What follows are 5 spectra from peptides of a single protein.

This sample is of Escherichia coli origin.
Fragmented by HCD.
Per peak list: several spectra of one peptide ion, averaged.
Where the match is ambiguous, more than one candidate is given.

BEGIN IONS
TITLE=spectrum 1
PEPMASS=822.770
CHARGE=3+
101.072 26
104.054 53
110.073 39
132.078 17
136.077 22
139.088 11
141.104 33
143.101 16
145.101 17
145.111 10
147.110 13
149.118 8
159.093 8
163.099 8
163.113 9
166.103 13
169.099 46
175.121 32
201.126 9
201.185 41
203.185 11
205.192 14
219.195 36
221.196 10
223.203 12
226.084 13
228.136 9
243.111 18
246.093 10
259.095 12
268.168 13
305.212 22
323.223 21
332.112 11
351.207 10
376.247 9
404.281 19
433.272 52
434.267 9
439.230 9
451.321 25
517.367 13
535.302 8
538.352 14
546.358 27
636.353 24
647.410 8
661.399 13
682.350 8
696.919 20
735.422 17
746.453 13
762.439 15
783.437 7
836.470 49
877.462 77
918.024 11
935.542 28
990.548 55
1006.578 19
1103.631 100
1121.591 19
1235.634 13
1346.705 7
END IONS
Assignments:
- y1 +R, 175.121
- y4 +NFV, 535.302
- y5 +T, 636.353
- y6 +V, 735.422
- y7 +T, 836.470
- y8 +V, 935.542
- y9 +A, 1006.578
- y10 +P, 1103.631
- b1 +[iTRAQ8plex]-Q, 433.272
- b2 +I, 546.358
- b3 +T, 647.410
- b4 +D, 762.439
- b5 +D, 877.462
- b6 +L, 990.548
- b7 +M, 1121.591
- b8 +N, 1235.634
- int PA-CO, 141.104
- int PA, 169.099
- int VT, 201.126
- int NQ, 243.111
- int MN, 246.093
- int PAV, 268.168
- int TDD, 332.112
- imm Q, 101.072
- imm M, 104.054
- intact tag, 305.212
Sequence: [iTRAQ8plex]-QITDDLMNQPAVTVTNFVR 99%

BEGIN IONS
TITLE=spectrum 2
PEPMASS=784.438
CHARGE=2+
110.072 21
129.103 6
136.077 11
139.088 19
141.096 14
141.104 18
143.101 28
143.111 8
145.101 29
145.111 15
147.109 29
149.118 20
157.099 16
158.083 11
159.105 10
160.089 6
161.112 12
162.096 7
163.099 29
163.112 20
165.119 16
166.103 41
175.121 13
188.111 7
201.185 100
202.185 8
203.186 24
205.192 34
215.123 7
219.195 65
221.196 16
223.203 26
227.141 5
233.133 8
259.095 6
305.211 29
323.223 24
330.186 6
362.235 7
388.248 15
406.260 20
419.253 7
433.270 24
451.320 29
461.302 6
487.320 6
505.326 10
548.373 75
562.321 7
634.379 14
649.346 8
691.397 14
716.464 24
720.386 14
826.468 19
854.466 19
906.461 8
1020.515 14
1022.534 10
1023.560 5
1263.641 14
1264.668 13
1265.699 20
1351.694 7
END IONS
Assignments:
- y1 +K[iTRAQ8plex], 451.320
- y2 +P, 548.373
- b1 +[iTRAQ8plex]-Q, 433.270
- b2 +E, 562.321
- b3 +S, 649.346
- b4 +A, 720.386
- b5 +W, 906.461
- b6 +N, 1020.515
- intact tag, 305.211
Sequence: [iTRAQ8plex]-QESAWNPK[iTRAQ8plex] 99%

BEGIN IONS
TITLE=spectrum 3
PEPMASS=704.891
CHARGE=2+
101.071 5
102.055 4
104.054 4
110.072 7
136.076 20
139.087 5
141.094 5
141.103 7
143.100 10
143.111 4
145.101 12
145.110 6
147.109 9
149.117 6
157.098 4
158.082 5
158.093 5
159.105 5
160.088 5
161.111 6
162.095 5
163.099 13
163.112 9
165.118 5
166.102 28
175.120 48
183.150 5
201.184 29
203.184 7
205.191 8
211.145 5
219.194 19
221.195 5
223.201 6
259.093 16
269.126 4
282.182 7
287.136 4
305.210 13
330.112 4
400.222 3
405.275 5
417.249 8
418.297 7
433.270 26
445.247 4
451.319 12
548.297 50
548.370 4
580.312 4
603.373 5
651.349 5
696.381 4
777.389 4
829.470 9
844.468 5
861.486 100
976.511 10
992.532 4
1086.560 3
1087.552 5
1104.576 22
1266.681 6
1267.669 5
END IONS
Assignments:
- y1 +R, 175.120
- y3 +LE, 417.249
- y4 +Y, 580.312
- y5 +A, 651.349
- y7 +PL, 861.486
- y8 +D, 976.511
- b1 +[iTRAQ8plex]-Q, 433.270
- b2 +D, 548.297
- b5 +PLA, 829.470
- b6 +Y, 992.532
- y1-NH3, 158.093
- y2-NH3, 287.136
- y3-NH3, 400.222
- y7-NH3, 844.468
- a1, 405.275
- prec-NH3²⁺, 696.381
- int PL-CO, 183.150
- int PL, 211.145
- int PLA, 282.182
- int PLAY, 445.247
- imm Q, 101.071
- imm E, 102.055
- imm Y, 136.076
- intact tag, 305.210
Sequence: [iTRAQ8plex]-QDPLAYLER 99%

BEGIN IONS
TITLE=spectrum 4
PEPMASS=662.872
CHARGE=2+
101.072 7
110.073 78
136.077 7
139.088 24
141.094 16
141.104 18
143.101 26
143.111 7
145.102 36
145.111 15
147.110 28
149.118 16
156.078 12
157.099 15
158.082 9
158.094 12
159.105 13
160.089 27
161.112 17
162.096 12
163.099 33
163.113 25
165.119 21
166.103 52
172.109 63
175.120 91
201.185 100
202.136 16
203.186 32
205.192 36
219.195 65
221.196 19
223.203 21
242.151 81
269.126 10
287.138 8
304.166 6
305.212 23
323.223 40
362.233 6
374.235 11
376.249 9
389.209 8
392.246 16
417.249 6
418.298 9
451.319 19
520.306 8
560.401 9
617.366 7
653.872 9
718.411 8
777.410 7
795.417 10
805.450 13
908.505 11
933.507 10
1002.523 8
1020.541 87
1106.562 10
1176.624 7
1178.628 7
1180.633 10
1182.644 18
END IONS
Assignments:
- y1 +R, 175.120
- y2 +E, 304.166
- y3 +I, 417.249
- y5 +SL, 617.366
- y6 +T, 718.411
- y7 +S, 805.450
- y8 +Q, 933.507
- b1 +[iTRAQ8plex]-S, 392.246
- b2 +Q, 520.306
- b5 +STS, 795.417
- b6 +L, 908.505
- y1-NH3, 158.094
- y2-NH3, 287.138
- b5-H2O, 777.410
- prec-H2O²⁺, 653.872
- imm Q, 101.072
- intact tag, 305.212
Sequence: [iTRAQ8plex]-SQSTSLIER 99%

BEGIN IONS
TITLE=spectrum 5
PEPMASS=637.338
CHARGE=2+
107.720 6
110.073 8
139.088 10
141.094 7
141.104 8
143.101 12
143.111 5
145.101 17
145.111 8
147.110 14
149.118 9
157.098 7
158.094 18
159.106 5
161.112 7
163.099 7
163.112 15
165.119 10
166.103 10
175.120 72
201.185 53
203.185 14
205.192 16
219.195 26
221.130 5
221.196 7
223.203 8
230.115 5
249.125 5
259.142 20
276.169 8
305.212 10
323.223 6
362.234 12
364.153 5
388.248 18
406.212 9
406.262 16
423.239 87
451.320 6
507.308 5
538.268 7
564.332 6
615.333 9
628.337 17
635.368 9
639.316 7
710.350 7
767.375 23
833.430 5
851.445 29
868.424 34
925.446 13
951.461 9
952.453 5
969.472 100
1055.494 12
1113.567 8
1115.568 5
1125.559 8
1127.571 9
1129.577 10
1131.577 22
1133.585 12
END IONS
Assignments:
- y1 +R, 175.120
- y2 +T, 276.169
- y3 +F, 423.239
- y4 +D, 538.268
- y5 +T, 639.316
- y6 +A, 710.350
- y7 +G, 767.375
- y8 +T, 868.424
- b1 +[iTRAQ8plex]-T, 406.262
- b2 +T, 507.308
- b3 +G, 564.332
- b4 +A, 635.368
- b6 +TD, 851.445
- y1-NH3, 158.094
- y2-NH3, 259.142
- y3-NH3, 406.212
- b6-H2O, 833.430
- prec-H2O²⁺, 628.337
- int TGA, 230.115
- int TDF, 364.153
- intact tag, 305.212
Sequence: [iTRAQ8plex]-TTGATDFTR 99%

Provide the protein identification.
Soluble lytic murein transglycosylase (slt, P0AGC3).

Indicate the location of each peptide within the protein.
QITDDLMNQPAVTVTNFVR (72-90), QDPLAYLER (179-187), TTGATDFTR (234-242), SQSTSLIER (309-317), QESAWNPK (504-511).

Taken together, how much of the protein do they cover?
Coverage = 54/645 residues = 8%.